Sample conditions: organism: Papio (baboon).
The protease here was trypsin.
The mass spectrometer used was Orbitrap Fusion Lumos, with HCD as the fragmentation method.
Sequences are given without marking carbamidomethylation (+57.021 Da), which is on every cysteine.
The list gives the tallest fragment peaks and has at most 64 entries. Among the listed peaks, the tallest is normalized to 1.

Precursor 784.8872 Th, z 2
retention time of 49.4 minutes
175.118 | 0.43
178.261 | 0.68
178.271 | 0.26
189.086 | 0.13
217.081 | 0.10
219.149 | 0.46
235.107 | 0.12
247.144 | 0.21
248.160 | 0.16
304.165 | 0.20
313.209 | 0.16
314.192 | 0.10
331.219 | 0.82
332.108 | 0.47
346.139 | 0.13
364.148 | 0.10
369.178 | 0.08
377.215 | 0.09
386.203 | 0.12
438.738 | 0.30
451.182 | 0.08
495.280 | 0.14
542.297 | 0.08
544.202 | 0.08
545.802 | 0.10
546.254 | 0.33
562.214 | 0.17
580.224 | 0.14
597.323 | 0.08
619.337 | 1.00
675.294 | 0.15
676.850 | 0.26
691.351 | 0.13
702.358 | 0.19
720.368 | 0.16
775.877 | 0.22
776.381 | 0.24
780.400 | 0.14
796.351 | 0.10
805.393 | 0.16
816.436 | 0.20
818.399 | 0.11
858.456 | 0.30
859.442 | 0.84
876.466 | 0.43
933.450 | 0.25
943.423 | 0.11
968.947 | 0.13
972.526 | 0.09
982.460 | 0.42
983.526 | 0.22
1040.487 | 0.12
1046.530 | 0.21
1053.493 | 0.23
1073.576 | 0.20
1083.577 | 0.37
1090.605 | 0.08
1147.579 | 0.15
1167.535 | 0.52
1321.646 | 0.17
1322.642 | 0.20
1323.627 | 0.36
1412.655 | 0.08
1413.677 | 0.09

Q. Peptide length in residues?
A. Its length is 13 residues.

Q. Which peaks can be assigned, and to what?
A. 175.118 (y1), 331.219 (y2), 876.466 (y7), 438.738 (y7^2), 495.280 (y8^2), 1090.605 (y9), 545.802 (y9^2), 619.337 (y10^2), 676.850 (y11^2), 217.081 (b2), 332.108 (b3), 580.224 (b5), 313.209 (y2-H2O), 314.192 (y2-NH3), 691.351 (y5-NH3), 858.456 (y7-H2O), 859.442 (y7-NH3), 972.526 (y8-NH3), 1073.576 (y9-NH3), 562.214 (b5-H2O), 675.294 (b6-H2O), 189.086 (a2), 775.877 (p-H2O^2), 776.381 (p-NH3^2), 235.107 (int AY), 346.139 (int DFT-H2O), 364.148 (int DFT), 546.254 (int PAYVD), 702.358 (int PAYVDR)

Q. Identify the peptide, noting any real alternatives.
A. SEDFTLPAYVDRR (confident, 99%)

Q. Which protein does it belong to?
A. Cytochrome c oxidase subunit 4 isoform 1, mitochondrial (A0A8I5NLI3, Papio anubis), residues 156 to 168 (not unique: other genes encoding it, 3).

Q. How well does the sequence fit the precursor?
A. Expected m/z 784.8888; deviation -2.1 ppm.

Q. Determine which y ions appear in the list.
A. y1, y2, y7, y8, y9, y10 and y11.

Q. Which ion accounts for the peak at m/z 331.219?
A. m/z 331.219 = y2; the last 2 residues (RR), charge 1+.